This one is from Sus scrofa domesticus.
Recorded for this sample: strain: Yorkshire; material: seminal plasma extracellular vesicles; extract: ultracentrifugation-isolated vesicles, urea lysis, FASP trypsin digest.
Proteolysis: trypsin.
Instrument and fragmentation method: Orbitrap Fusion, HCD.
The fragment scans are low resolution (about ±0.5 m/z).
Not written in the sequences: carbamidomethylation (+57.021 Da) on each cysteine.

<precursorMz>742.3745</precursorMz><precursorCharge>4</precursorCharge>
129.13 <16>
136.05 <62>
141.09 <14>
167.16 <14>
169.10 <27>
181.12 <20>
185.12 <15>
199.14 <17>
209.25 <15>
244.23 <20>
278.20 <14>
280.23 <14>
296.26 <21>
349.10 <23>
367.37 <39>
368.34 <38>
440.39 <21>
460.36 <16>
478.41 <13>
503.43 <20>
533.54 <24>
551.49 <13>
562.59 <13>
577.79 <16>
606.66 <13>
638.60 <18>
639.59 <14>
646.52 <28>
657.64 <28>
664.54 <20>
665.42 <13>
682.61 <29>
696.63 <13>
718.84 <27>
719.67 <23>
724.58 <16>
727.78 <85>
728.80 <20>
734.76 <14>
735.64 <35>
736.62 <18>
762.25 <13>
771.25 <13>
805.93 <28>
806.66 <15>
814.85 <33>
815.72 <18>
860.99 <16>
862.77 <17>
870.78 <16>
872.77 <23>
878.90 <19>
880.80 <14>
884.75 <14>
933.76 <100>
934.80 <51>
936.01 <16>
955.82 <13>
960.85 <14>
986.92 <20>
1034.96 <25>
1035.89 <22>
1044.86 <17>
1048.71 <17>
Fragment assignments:
| m/z | ion |
|---|---|
| 440.39 | y4 |
| 638.60 | y6 |
| 735.64 | y7 |
| 933.76 | y9 |
| 1034.96 | y10 |
| 727.78 | y15²⁺ |
| 771.25 | y16²⁺ |
| 814.85 | y17²⁺ |
| 878.90 | y18²⁺ |
| 682.61 | b7 |
| 880.80 | b9 |
| 1048.71 | b11 |
| 209.25 | b2-H2O |
| 296.26 | b3-H2O |
| 367.37 | b4-H2O |
| 551.49 | b6-H2O |
| 136.05 | imm. Y |
| 736.62 | y7 M+1 |
| 934.80 | y9 M+1 |
Hits:
  EPSAPSIPTPAYQSSPAGGHTPTPPTPAPR	probable, 90%
Mods: none
Share of listed intensity explained: 43%
Bonds covered: 12 of 29
Neutral mass: 2965.469 Da